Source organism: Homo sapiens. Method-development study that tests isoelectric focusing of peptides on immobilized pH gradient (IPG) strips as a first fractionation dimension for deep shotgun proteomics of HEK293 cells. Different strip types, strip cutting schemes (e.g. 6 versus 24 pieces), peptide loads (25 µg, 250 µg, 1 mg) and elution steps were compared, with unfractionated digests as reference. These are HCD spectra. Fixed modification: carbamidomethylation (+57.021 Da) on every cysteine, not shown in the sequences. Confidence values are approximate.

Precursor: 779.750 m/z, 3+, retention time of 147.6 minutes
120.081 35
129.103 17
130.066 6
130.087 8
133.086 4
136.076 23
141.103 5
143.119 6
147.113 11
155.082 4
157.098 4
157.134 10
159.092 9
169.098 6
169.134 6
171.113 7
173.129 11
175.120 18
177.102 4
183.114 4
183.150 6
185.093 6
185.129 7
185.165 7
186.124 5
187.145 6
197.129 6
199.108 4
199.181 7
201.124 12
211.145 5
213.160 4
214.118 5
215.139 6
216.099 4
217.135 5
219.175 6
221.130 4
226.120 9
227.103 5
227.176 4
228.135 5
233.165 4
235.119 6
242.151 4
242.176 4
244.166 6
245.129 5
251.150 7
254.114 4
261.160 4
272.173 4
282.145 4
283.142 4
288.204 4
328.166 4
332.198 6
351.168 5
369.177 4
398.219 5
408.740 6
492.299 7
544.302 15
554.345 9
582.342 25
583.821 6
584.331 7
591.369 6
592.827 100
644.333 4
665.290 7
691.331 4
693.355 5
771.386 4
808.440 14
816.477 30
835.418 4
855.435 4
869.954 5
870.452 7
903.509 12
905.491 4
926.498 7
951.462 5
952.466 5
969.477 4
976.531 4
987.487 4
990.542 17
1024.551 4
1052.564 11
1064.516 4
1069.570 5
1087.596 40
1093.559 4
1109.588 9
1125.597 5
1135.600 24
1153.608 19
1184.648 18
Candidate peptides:
1) ALFLHPEPFTPPSSPQVGFLR (confidence 99%)
Formula: C112H165N27O28
Theoretical neutral mass: 2336.2317 Da
Cleavages seen: 15 of 20
From protein: Nucleolar protein 6 (NOL6, Q9H6R4)
Precursor neutral mass: 2336.228 Da
Residues whose order the peaks leave open: A1-L2, L4-H5, P6-E7, P15-Q16, G18-F19
Matched peaks: 120.08 is Imm-F | 129.10 is int(VG-CO) | 157.10 is int(VG) | 157.13 is a2 | 171.11 is int(TP-CO) | 175.12 is y1 | 185.09 is int(PS) | 185.13 is b2 | 199.11 is int(TP) | 217.14 is int(PF-CO) | 226.12 is int(PQ) | 227.10 is int(PE) | 228.14 is int(QV) | 233.17 is int(LF-CO) | 235.12 is int(HP) | 245.13 is int(PF) | 251.15 is int(LH) | 261.16 is int(LF) | 282.15 is int(PPS) | 288.20 is y2 | 332.20 is b3 | 369.18 is int(PPSS) | 398.22 is int(FLH) | 408.74 is y7 2+ | 492.30 is y4 | 544.30 is y10 2+ | 554.35 is a5 | 582.34 is b5 | 583.82 is y11-H2O 2+ | 591.37 is y5 | 592.83 is y11 2+ | 808.44 is b7 | 816.48 is y7 | 869.95 is y16-NH3 2+ | 870.45 is y16-NH3 2+ isotope | 903.51 is y8 | 905.49 is b8 | 990.54 is y9 | 1052.56 is b9 | 1087.60 is y10 | 1135.60 is b10-H2O | 1153.61 is b10 | 1184.65 is y11